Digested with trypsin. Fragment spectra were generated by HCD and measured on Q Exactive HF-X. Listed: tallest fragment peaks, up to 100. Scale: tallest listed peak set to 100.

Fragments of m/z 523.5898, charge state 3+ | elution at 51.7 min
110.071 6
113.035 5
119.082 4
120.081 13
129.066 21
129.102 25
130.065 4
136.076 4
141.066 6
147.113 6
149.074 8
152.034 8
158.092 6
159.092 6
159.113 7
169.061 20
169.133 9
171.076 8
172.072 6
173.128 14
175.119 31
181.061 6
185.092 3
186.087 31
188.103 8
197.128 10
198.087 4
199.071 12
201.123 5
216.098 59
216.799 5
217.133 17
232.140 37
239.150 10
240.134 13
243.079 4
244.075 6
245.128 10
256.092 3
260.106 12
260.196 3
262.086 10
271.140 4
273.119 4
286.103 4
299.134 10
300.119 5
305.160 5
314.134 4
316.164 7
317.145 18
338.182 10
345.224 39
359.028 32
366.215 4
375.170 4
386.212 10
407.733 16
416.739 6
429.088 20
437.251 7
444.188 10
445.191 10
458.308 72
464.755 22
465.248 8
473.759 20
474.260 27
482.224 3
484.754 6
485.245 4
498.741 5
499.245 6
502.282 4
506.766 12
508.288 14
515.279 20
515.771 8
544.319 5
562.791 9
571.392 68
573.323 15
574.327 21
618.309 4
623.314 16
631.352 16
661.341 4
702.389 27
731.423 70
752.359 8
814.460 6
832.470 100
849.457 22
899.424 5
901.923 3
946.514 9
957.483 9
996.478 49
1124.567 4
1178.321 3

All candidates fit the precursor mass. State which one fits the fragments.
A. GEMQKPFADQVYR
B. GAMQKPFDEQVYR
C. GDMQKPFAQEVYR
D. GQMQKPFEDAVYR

D, which is GQMQKPFEDAVYR.

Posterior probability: 99%
Labelled peaks: 996.478 [y8] | 175.119 [y1] | 186.087 [b2] | 169.061 [b2-17] | 623.314 [y5] | 508.288 [y4] | 120.081 [immonium F] | 445.191 [b4] | 338.182 [y2] | 562.791 [y9^2] | 752.359 [y6] | 437.251 [y3] | 158.092 [a2] | 499.245 [y8^2 M+1] | 899.424 [y7] | 498.741 [y8^2] | 1124.567 [y9] | 618.309 [y10-17^2] | 136.076 [immonium Y]
Looks chimeric with: TNTC[+57.0215]ILLGR, charge 2, m/z 524.28; its peaks: 216.098 [b2] | 232.140 [y2] | 317.145 [b3] | 345.224 [y3] | 458.308 [y4] | 571.392 [y5] | 731.423 [y6] | 832.470 [y7] | 946.514 [y8]